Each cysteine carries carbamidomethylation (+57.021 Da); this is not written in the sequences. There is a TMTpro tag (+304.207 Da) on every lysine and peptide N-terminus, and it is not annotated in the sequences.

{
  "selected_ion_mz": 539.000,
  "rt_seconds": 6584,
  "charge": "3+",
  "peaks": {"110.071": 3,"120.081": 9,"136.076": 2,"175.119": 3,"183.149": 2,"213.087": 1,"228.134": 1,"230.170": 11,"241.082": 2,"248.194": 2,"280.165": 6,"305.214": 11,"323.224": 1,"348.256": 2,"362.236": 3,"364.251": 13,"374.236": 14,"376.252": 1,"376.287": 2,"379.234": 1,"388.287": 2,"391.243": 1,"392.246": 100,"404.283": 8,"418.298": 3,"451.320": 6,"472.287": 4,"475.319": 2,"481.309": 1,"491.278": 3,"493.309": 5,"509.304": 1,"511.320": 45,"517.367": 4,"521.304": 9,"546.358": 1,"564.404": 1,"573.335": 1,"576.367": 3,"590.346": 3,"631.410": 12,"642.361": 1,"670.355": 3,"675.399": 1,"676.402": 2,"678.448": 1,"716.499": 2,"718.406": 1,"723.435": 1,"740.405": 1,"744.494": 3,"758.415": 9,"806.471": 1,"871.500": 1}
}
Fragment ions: 175.119 [y1 +R], 472.287 [y4 +PIS], 573.335 [y5 +T], 758.415 [y7 +GQ], 871.500 [y8 +I], 404.283 [b1 +V], 517.367 [b2 +I], 631.410 [b3 +N], 744.494 [b4 +L], 228.134 [y4-NH3 2+], 740.405 [y7-H2O], 376.287 [a1], 716.499 [a4], 305.214 [cleaved tag]
Hits:
1) VINLIGQTPISR	99%
Modifications: only the fixed ones; Elemental formula: C66[13C]7H128N18[15N]2O20; Backbone bonds with an ion: 8 of 11; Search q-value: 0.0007; Protein: Ankyrin repeat and SOCS box protein 8 (ASB8, Q9H765); Residues: 179-190; Species: Homo sapiens; Neutral mass: 1613.978 Da

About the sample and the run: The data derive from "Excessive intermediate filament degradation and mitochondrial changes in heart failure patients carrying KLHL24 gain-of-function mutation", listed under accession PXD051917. The sample comes from Homo sapiens. Digestion of the proteins employed trypsin. Mass spectrometer Orbitrap Exploris 480, fragmentation HCD.